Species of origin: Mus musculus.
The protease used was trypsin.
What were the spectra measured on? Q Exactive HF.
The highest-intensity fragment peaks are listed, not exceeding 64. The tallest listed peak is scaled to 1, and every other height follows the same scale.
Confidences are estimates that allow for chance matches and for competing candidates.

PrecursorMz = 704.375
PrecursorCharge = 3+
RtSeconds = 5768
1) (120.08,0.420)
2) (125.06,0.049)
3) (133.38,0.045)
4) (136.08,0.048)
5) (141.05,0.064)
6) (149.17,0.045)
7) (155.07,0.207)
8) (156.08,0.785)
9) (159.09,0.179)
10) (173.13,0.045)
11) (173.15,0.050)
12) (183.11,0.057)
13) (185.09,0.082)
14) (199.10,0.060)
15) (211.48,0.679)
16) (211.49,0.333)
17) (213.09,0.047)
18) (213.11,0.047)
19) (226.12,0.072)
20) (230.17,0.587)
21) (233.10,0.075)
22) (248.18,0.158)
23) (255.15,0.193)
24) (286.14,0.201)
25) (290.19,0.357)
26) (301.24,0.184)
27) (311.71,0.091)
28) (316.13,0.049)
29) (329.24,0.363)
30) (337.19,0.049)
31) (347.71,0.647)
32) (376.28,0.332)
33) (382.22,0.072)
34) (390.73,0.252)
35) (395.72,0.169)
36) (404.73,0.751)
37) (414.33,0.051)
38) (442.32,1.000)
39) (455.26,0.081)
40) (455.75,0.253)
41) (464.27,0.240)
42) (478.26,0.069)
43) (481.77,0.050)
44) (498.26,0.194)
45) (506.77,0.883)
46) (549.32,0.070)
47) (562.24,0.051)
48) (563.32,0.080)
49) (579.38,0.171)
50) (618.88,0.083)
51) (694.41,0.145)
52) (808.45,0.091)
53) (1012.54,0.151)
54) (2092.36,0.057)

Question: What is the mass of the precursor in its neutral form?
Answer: A neutral mass of 2110.103 Da follows from (m/z − 1.00728) × 3.

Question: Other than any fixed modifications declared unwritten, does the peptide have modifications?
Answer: Yes. Modification list: a TMT 6/10/11-plex tag on the N-terminus.

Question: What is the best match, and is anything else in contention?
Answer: (+229.16)-VIHDNFGIVEGLMTTVH - near certain

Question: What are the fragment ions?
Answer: b2 (442.32), b7^2 (506.77), y1 (156.08), b5^2 (404.73), b4^2 (347.71), intact tag (230.17), Imm-F (120.08), b1 (329.24), b3^2 (290.19), internal VEG (286.14), b7-NH3^2 (498.26), y2 (255.15), a1 (301.24), b3 (579.38), b5-H2O^2 (395.72), b7 (1012.54), b4 (694.41), b5 (808.45), b8^2 (563.32), internal MT (233.10), b6^2 (478.26), a2 (414.33)